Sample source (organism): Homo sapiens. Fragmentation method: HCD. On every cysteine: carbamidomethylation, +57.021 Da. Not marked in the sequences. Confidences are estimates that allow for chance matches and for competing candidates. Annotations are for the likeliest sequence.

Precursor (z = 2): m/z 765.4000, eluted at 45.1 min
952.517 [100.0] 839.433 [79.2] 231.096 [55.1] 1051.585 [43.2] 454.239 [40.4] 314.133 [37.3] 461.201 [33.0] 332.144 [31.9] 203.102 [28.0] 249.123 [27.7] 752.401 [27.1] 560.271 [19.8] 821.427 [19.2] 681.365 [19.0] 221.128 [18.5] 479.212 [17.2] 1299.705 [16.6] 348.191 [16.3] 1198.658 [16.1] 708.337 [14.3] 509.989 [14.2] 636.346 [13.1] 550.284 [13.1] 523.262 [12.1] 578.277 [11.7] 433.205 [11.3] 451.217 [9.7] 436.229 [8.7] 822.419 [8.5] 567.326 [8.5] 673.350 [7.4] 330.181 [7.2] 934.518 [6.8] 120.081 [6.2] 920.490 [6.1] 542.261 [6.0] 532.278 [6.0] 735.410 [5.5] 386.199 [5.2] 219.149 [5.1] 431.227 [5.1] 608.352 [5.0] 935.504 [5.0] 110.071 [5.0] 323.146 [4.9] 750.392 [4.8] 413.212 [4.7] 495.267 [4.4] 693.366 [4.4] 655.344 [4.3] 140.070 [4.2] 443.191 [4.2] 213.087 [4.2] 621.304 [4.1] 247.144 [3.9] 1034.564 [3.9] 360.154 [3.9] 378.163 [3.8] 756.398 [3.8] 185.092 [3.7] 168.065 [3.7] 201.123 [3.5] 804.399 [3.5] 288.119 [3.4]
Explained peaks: immonium H 110.071, immonium F 120.081, int. LS 201.123, a2 203.102, b2-H2O 213.087, int. FV-CO 219.149, int. TF-CO 221.128, b2 231.096, int. FV 247.144, int. TF 249.123, b3-H2O 314.133, int. HGGA 323.146, int. TFV-H2O 330.181, b3 332.144, int. TFV 348.191, int. ETF-H2O 360.154, int. ETF 378.163, int. LSAN 386.199, int. ANLH 436.229, a4 451.217, y5 454.239, b4-H2O 461.201, b4 479.212, a5 550.284, b5-H2O 560.271, y6 567.326, b5 578.277, b6-H2O 673.350, y7 681.365, y8 752.401, parent-H2O++ 756.398, y9-H2O 821.427, y9 839.433, y10 952.517, y11-NH3 1034.564, y11 1051.585, y12 1198.658, y13 1299.705
Sequences that fit:
* TETFVLSANLHGGAL, 99%
Mods: none; Formula: C68H108N18O22; Calculated monoisotopic mass: 1528.7886 Da; Error: -2.0 ppm; Cleavages seen: 9 of 14; Protein: Carboxypeptidase M (CPM, P14384); Position in protein: 180-194; Taxon: Homo sapiens; Precursor neutral mass: 1528.785 Da; Stretches of unproven order: T1-E2, H11-L15